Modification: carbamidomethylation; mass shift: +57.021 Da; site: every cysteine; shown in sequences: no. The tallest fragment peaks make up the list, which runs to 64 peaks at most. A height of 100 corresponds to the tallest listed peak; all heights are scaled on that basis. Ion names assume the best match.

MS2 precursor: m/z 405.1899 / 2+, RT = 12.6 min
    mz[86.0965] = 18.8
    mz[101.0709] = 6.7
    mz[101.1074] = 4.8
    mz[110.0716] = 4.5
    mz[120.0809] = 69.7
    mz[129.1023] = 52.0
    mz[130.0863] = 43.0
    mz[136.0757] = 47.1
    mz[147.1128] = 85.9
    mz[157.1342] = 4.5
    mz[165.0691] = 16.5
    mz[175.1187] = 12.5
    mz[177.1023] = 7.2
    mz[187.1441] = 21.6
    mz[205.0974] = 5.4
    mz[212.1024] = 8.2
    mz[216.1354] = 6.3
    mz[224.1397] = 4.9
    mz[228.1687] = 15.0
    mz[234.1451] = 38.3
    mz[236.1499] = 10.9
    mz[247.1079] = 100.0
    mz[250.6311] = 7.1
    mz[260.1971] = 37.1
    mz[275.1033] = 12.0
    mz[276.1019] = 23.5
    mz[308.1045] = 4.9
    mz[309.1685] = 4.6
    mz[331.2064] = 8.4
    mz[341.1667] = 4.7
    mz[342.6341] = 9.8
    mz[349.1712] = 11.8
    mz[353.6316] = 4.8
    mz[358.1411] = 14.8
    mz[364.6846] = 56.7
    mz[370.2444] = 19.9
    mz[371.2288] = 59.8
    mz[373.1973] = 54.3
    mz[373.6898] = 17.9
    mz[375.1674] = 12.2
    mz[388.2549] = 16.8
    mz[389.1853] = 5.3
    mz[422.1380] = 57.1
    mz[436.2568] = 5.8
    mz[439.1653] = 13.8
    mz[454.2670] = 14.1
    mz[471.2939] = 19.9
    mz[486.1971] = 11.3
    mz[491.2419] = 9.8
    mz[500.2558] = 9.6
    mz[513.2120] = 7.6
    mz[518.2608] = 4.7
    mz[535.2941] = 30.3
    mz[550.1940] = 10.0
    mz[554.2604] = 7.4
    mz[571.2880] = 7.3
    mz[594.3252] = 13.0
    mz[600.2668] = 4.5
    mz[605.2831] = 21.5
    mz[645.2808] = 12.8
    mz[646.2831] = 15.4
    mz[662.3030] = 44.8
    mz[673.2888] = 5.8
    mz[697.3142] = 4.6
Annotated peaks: 175.12 y1, 331.21 y3, 491.24 y4, 605.28 y5, 662.30 y6, 205.10 b2, 645.28 y6-NH3, 177.10 a2, 120.08 immonium F
Peptide: FGNCGVR
Conf.: 90%
Also possible: n/a
Modifications: only the fixed ones | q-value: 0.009

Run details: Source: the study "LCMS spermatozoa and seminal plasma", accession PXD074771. Sample origin: Equus caballus. The sample: material: seminal plasma. The peptides result from digestion with trypsin. Run on Q Exactive HF, fragmented with HCD.